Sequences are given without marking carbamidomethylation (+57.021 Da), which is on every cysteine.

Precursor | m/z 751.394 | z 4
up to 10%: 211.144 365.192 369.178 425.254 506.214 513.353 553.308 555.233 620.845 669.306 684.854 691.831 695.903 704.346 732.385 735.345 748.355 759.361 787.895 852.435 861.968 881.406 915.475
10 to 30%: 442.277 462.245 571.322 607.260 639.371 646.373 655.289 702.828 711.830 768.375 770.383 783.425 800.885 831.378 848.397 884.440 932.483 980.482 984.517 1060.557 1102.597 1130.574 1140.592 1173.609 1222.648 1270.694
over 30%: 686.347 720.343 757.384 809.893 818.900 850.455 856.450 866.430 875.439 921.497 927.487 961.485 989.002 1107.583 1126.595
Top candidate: EGKEENDGEHALLLTLLNVAVADEPAVR (90%)
Elemental formula: C129H212N36O46 | Calculated mass: 3001.5356 Da | Bonds covered: 13 of 27 | Protein's organism: Toxoplasma gondii
Peak labels: 425.254 = y_4-17, 442.277 = y_4, 553.308 = y_5-18, 555.233 = b_5-18, 571.322 = y_5, 655.289 = b_12(2+), 686.347 = y_6, 702.828 = b_13-18(2+), 711.830 = b_13(2+), 757.384 = y_7, 759.361 = b_14-18(2+), 768.375 = b_14(2+), 809.893 = b_15-18(2+), 818.900 = b_15(2+), 856.450 = y_8, 866.430 = b_16-18(2+), 875.439 = b_16(2+), 927.487 = y_9, 980.482 = b_18-17(2+), 989.002 = b_18(2+), 1140.592 = y_11
Probably co-isolated: YLQDVFDVPLVIQLTDDEK (3+, m/z 750.73): 506.214 = y_4, 607.260 = y_5, 720.343 = y_6, 848.397 = y_7, 881.406 = b_7, 961.485 = y_8, 1060.557 = y_9, 1270.694 = y_11

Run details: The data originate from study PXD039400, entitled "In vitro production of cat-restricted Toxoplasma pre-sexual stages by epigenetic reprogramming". The study's record names Homo sapiens and Toxoplasma gondii RH. Experimental condition: strain: RH AP2XII-1 mAID / AP2XI-2 mAID; material: infected human foreskin fibroblast cells; genotype: AP2XII-1 and AP2XI-2 conditional double knockdown (auxin-inducible degron); treatment: indole-3-acetic acid (AP2 depletion); time: 48 h; medium: DMEM with 10% fetal bovine serum. Protease used: trypsin. Measured on Q Exactive HF.